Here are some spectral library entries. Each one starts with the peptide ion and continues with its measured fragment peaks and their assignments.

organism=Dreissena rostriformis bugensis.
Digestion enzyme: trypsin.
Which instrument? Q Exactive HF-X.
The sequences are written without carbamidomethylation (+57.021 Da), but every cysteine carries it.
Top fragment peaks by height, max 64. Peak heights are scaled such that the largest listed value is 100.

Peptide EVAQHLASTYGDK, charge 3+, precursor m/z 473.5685
101.071 / 4.4 imm. Q | 102.055 / 10.5 a1 | 110.072 / 27.6 imm. H | 120.081 / 17.2 | 129.102 / 68.6 y1-H2O | 130.086 / 35.8 y1-NH3 |
131.118 / 6.9 | 136.076 / 13.2 imm. Y | 141.066 / 3.7 | 145.097 / 4.1 | 147.113 / 55.2 y1 | 159.113 / 9.5 |
171.113 / 3.8 | 173.092 / 4.3 | 175.119 / 16.6 | 183.113 / 23.6 | 185.165 / 9.9 | 187.107 / 5.5 |
198.124 / 3.9 | 199.108 / 6.2 | 201.124 / 15.4 a2 | 209.104 / 4.4 | 216.135 / 18.0 | 217.118 / 5.8 |
223.156 / 4.0 | 234.145 / 48.4 | 242.151 / 4.2 | 246.157 / 8.4 | 249.098 / 6.5 | 251.151 / 5.4 |
319.161 / 8.7 y3 | 337.160 / 5.7 AQH internal | 347.229 / 15.7 | 371.240 / 3.7 | 413.225 / 3.8 | 442.315 / 4.0 |
456.258 / 11.0 | 457.240 / 12.6 | 464.289 / 10.1 | 464.782 / 11.0 | 470.309 / 17.0 | 482.220 / 7.3 y4 |
496.247 / 7.6 y9++ | 547.262 / 8.0 b5-H2O | 551.768 / 3.7 y10-NH3++ | 571.359 / 11.7 | 582.329 / 7.7 | 585.288 / 4.0 |
599.352 / 100.0 | 606.302 / 6.8 | 620.298 / 4.4 | 643.301 / 3.8 | 670.301 / 6.4 y6 | 684.442 / 18.6 |
712.435 / 48.1 | 735.346 / 15.9 | 741.348 / 12.5 y7 | 771.474 / 17.2 | 781.456 / 9.5 | 799.469 / 31.5 |
817.478 / 11.9 | 818.468 / 4.2 | 854.425 / 8.0 y8 | 949.481 / 5.1
Posterior probability: 0.99

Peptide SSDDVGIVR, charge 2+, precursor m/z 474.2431
102.055 / 26.9 | 105.066 / 6.7 | 110.071 / 6.7 | 120.081 / 11.1 | 129.066 / 19.3 | 129.102 / 34.5 VG-CO internal |
130.087 / 9.4 | 136.075 / 5.1 | 147.076 / 48.0 a2 | 147.113 / 14.6 | 157.061 / 19.9 b2-H2O | 157.097 / 5.7 VG internal |
158.092 / 6.8 y1-NH3 | 173.128 / 5.1 | 175.072 / 36.1 b2 | 175.119 / 56.7 y1 | 181.061 / 6.1 | 185.055 / 5.5 SD-H2O internal |
187.107 / 5.1 | 197.129 / 7.9 | 199.180 / 6.8 | 201.123 / 5.5 | 203.066 / 10.2 SD internal | 215.138 / 10.0 |
216.098 / 6.9 | 217.080 / 8.7 | 226.120 / 10.5 | 245.077 / 6.7 | 257.160 / 15.7 y2-NH3 | 272.087 / 14.1 b3-H2O |
274.187 / 12.4 y2 | 290.097 / 8.5 b3 | 304.162 / 11.3 | 318.094 / 12.2 SDD internal | 386.214 / 12.8 | 387.271 / 6.5 y3 |
397.181 / 5.1 | 405.125 / 16.8 b4 | 414.209 / 57.2 | 417.246 / 20.0 | 427.265 / 5.7 y4-NH3 | 444.293 / 100.0 y4 |
499.298 / 10.9 | 513.352 / 6.9 | 527.292 / 16.1 | 528.293 / 17.8 | 541.345 / 11.5 | 543.361 / 63.4 y5 |
546.287 / 17.0 | 658.391 / 45.8 y6 | 660.420 / 12.9 | 675.329 / 11.6 | 688.412 / 12.3 | 731.437 / 11.7 |
743.369 / 8.4 | 744.370 / 10.8 | 773.416 / 59.4 y7 | 790.357 / 10.8 | 791.363 / 13.7 | 802.458 / 7.2 |
803.438 / 9.1 | 842.438 / 6.0 y8-H2O | 860.442 / 9.0 y8 | 892.417 / 8.2
Posterior probability: 0.99

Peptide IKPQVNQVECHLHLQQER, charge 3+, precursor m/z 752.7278
110.072 / 12.1 imm. H | 115.087 / 5.3 | 129.102 / 100.0 | 129.113 / 5.7 imm. R | 138.055 / 5.3 | 175.120 / 19.1 y1 |
198.124 / 5.7 | 213.869 / 5.3 | 226.119 / 34.3 | 242.186 / 8.2 b2 | 251.150 / 5.8 | 264.135 / 9.0 |
288.203 / 8.0 | 294.182 / 6.0 | 319.171 / 12.5 | 325.187 / 11.0 PQV internal | 378.179 / 6.6 | 397.256 / 8.6 |
405.713 / 4.9 y6++ | 444.257 / 6.0 | 465.255 / 12.6 | 470.334 / 4.9 | 492.750 / 12.1 | 493.250 / 21.8 |
531.288 / 8.7 | 541.276 / 8.3 | 560.281 / 13.2 y4 | 575.791 / 7.2 | 595.255 / 4.7 | 606.339 / 16.7 |
610.799 / 4.9 y9++ | 653.845 / 4.9 | 660.983 / 8.1 | 666.345 / 4.8 | 666.656 / 8.5 | 672.336 / 39.3 y16+++ |
673.358 / 23.8 y5 | 675.323 / 4.9 y10++ | 709.363 / 5.1 | 715.034 / 8.4 y17+++ | 724.849 / 7.3 y11++ | 735.397 / 5.4 |
789.380 / 4.8 | 810.416 / 30.3 y6 | 830.446 / 8.4 | 837.390 / 5.3 y13-NH3++ | 845.908 / 26.2 y13++ | 886.930 / 4.8 y14-NH3++ |
887.435 / 21.1 | 895.443 / 30.2 y14++ | 923.494 / 12.0 y7 | 950.960 / 9.1 y15-NH3++ | 959.460 / 7.5 y15++ | 984.491 / 14.8 |
999.487 / 7.3 y16-NH3++ | 1000.549 / 8.8 | 1007.997 / 44.7 y16++ | 1060.552 / 6.0 y8 | 1081.540 / 6.2 | 1092.498 / 5.6 |
1205.560 / 5.6 | 1220.603 / 7.6 y9 | 1249.606 / 5.1 | 1349.632 / 7.8 y10
Posterior probability: 0.99

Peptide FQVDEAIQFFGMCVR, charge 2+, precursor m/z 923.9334
110.071 / 13.7 | 120.081 / 100.0 imm. F | 129.102 / 10.4 | 136.076 / 26.0 | 138.055 / 7.3 | 147.113 / 8.6 |
165.102 / 40.4 | 169.097 / 7.0 | 175.119 / 24.2 y1 | 199.181 / 12.4 | 201.123 / 8.9 | 204.087 / 11.0 |
227.175 / 8.7 | 228.135 / 8.7 QV internal | 229.119 / 7.7 | 242.081 / 7.4 | 243.134 / 11.9 | 244.166 / 11.6 |
245.077 / 9.3 DE internal | 248.139 / 7.2 a2 | 259.109 / 18.1 b2-NH3 | 276.134 / 97.6 b2 | 316.114 / 17.2 DEA internal | 325.151 / 9.6 |
331.221 / 11.7 | 343.160 / 8.5 QVD internal | 344.147 / 8.3 VDE internal | 364.150 / 8.4 | 375.203 / 10.5 b3 | 401.149 / 7.0 |
415.180 / 10.6 VDEA internal | 434.218 / 10.2 y3 | 490.230 / 6.9 b4 | 514.231 / 8.8 y8-NH3++ | 534.237 / 6.8 | 543.242 / 8.0 |
551.257 / 10.0 | 565.253 / 6.6 y4 | 622.277 / 36.9 y5 | 664.350 / 7.6 | 690.312 / 10.0 b6 | 741.358 / 12.7 |
758.409 / 10.6 | 769.347 / 37.0 y6 | 779.367 / 12.4 | 779.948 / 16.5 | 836.497 / 9.7 | 836.988 / 11.6 |
878.442 / 17.9 | 916.418 / 42.4 y7 | 932.475 / 10.7 | 1008.546 / 8.0 | 1026.465 / 8.2 | 1027.448 / 12.4 y8-NH3 |
1044.475 / 66.4 y8 | 1130.656 / 16.0 | 1157.558 / 41.2 y9 | 1183.535 / 8.6 | 1202.690 / 6.8 | 1228.593 / 30.8 y10 |
1357.648 / 11.7 y11 | 1358.639 / 11.8 | 1472.658 / 27.8 y12 | 1571.731 / 23.4 y13
Posterior probability: 0.99

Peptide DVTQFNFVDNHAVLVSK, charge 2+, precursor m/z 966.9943
101.071 / 33.6 imm. Q | 110.072 / 12.4 imm. H | 119.081 / 18.1 | 120.081 / 18.1 imm. F | 129.102 / 40.6 y1-H2O | 130.086 / 19.0 y1-NH3 |
136.075 / 17.1 | 147.113 / 35.3 y1 | 175.119 / 16.7 | 183.076 / 12.6 | 187.108 / 94.1 a2 | 199.179 / 17.6 |
200.103 / 19.9 | 201.124 / 12.2 VT internal | 210.025 / 14.9 | 212.102 / 12.7 TQ-H2O internal | 215.102 / 85.1 b2 | 216.134 / 21.5 y2-H2O |
230.113 / 96.0 TQ internal | 234.145 / 100.0 y2 | 262.119 / 19.9 FN internal | 298.139 / 33.8 b3-H2O | 316.148 / 42.1 b3 | 333.174 / 15.2 |
333.213 / 42.3 y3 | 377.182 / 13.5 TQF internal | 410.555 / 14.1 | 426.196 / 22.5 b4-H2O | 438.174 / 17.0 DNHA internal | 444.208 / 17.8 b4 |
446.295 / 71.5 y4 | 537.241 / 30.4 QFNF internal | 545.363 / 24.2 y5 | 591.276 / 17.0 b5 | 616.395 / 19.9 y6 | 636.310 / 18.4 |
638.298 / 12.0 | 650.335 / 12.6 | 749.389 / 20.4 | 753.453 / 18.3 y7 | 783.385 / 11.8 | 848.464 / 13.5 |
852.392 / 13.8 b7 | 867.501 / 24.7 y8 | 897.422 / 20.3 | 982.531 / 41.5 y9 | 1010.495 / 17.8 | 1044.489 / 20.9 |
1081.599 / 44.7 y10 | 1082.589 / 12.4 | 1109.565 / 13.0 | 1157.580 / 16.8 | 1228.662 / 29.0 y11 | 1256.624 / 13.6 |
1299.587 / 17.1 b11-H2O | 1325.686 / 13.5 y12-NH3 | 1342.695 / 50.8 y12 | 1343.721 / 41.9 | 1344.707 / 20.3 | 1387.685 / 13.6 |
1388.620 / 17.0 b12 | 1487.678 / 14.1 b13 | 1489.755 / 31.8 y13 | 1600.780 / 15.6 b14
Posterior probability: 0.99